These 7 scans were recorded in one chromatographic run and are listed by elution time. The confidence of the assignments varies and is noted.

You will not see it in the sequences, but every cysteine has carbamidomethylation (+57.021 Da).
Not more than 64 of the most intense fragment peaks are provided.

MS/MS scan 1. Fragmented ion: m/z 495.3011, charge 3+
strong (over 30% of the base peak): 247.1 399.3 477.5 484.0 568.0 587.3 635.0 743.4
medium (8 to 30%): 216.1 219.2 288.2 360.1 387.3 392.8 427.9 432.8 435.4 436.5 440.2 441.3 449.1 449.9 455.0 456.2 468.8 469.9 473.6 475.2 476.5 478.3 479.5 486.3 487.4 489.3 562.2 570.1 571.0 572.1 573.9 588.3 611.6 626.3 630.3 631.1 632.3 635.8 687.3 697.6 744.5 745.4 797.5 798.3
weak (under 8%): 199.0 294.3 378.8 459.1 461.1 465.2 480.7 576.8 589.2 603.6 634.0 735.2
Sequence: SQETKIPISLVLR
P(correct): 99%
Lower-ranked matches: none found
Formula: C66H118N18O20
Theoretical neutral mass: 1482.8770 Da
Peak labels:
199.0 b2-NH3
216.1 b2
288.2 y2
294.3 y5^2
387.3 y3
392.8 b7^2
399.3 y7^2
484.0 b9-H2O^2
587.3 y5
588.3 y5 13C
635.0 y11^2
687.3 b6
797.5 y7

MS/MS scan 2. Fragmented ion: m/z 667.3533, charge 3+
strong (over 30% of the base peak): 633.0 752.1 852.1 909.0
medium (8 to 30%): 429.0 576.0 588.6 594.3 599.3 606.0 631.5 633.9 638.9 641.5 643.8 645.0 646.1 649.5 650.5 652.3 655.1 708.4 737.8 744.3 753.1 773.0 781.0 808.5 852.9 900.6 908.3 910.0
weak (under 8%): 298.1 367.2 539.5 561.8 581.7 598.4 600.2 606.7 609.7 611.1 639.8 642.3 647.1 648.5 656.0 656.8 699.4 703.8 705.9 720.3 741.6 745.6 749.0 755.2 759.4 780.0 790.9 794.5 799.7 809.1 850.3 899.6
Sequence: ALLSLSEVHSLDENGLFR
P(correct): 99%
Lower-ranked matches: none found
Formula: C88H142N24O29
Theoretical neutral mass: 1999.0375 Da
Peak labels:
298.1 b3
367.2 b4-H2O
576.0 b11^2
594.3 y10^2
633.0 b12^2
643.8 y11^2 or y17^3
708.4 y12^2
752.1 y13^2
808.5 y14^2
850.3 y7
852.1 y15^2
908.3 y16^2

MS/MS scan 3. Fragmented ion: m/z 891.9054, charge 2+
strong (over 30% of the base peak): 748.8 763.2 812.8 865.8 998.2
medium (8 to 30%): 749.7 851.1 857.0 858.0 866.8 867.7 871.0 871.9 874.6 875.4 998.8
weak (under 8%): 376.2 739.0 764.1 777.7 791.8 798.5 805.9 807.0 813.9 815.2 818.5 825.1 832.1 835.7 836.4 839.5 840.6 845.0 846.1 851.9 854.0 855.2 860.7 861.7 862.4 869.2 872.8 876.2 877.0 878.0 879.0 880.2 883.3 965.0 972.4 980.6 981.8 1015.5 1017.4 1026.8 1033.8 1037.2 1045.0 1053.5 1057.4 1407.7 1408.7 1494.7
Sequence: CQSPYSFDEFVLYK
P(correct): 60%
Lower-ranked matches: none found
Peak labels:
376.2 b3
798.5 y6
1407.7 y11
1408.7 y11 13C
1494.7 y12

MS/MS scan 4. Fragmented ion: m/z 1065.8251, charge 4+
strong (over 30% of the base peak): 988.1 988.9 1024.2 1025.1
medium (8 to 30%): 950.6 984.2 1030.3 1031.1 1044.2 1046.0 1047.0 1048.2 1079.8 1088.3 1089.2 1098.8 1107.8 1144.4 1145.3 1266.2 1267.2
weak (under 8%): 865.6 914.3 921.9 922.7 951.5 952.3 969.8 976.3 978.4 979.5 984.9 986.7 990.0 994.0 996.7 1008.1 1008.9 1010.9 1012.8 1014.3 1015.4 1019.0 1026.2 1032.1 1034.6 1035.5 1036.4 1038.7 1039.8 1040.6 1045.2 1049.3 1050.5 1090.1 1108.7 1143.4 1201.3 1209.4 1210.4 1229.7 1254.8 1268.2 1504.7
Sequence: VTGWGNLRETWTTNINEIQPSVLQVVNLPIVERPVCK
P(correct): 60%
Lower-ranked matches: none found
Peak labels:
1024.2 y18^2
1088.3 y19^2
1098.8 b19-H2O^2
1107.8 b19^2
1209.4 y21^2
1266.2 y22^2

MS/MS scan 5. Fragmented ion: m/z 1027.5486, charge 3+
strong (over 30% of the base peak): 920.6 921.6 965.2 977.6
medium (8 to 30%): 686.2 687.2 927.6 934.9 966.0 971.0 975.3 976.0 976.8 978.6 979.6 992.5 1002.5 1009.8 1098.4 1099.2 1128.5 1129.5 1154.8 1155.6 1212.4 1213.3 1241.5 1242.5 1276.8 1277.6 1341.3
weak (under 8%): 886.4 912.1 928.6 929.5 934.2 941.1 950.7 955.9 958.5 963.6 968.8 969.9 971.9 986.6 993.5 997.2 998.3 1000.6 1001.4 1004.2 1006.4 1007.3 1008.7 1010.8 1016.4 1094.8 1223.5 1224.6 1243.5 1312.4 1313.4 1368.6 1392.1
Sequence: GIETGAEDLEILPNGLTFFSTGLKYPGIK
P(correct): 90%
Lower-ranked matches: none found
Formula: C142H222N32O44
Theoretical neutral mass: 3079.6118 Da
Peak labels:
886.4 b9
920.6 y17^2
958.5 y9-H2O
971.0 y27^3
1009.8 b19^2
1098.4 y20^2
1128.5 b11
1129.5 b11 13C
1154.8 y21^2
1212.4 y22^2
1223.5 b12-H2O
1224.6 b12-H2O 13C
1241.5 b12
1242.5 b12 13C
1276.8 y23^2
1312.4 y24^2

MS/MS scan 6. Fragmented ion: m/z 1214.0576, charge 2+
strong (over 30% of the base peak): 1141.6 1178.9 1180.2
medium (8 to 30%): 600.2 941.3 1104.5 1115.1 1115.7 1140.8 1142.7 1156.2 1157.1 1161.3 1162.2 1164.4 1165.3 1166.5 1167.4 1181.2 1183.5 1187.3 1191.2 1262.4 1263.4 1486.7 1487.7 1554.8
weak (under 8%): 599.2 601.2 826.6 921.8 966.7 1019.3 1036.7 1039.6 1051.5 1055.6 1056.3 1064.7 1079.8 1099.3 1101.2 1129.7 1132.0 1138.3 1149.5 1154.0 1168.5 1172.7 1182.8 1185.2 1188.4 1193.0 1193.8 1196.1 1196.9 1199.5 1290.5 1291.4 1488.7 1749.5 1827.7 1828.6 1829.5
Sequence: CGYDLDGCPVWYDIIGPLDAK
P(correct): 90%
Lower-ranked matches: none found
Formula: C109H159N25O34S2
Theoretical neutral mass: 2426.0923 Da
Peak labels:
600.2 y6
601.2 y6 13C
826.6 y8
941.3 b8 or y9
1104.5 y10
1290.5 y11
1486.7 y13
1487.7 y13 13C
1827.7 b15
1828.6 b15 13C

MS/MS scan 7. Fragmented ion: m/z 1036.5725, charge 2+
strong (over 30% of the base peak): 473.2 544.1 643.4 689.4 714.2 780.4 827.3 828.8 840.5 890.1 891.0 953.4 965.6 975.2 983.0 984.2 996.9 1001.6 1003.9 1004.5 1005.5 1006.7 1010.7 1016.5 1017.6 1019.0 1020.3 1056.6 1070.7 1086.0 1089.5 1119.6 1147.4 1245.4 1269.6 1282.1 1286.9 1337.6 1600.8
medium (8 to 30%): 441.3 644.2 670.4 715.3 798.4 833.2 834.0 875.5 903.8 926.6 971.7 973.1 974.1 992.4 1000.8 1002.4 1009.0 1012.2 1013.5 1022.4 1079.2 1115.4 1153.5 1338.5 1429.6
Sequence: LDELQEFSAIVLAVAGLQR
P(correct): 90%
Lower-ranked matches: none found
Formula: C93H154N24O29
Theoretical neutral mass: 2071.1314 Da
Peak labels:
473.2 y4
544.1 y5
643.4 y6
714.2 y7
715.3 y7 13C
827.3 y8
875.5 b7
926.6 y9
1022.4 y10-NH3
1245.4 b11
1429.6 b13

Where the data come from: The enzyme used for digestion was trypsin. Peptide fragmentation: CID. Fragment masses are of low resolution, good to about 0.5 m/z.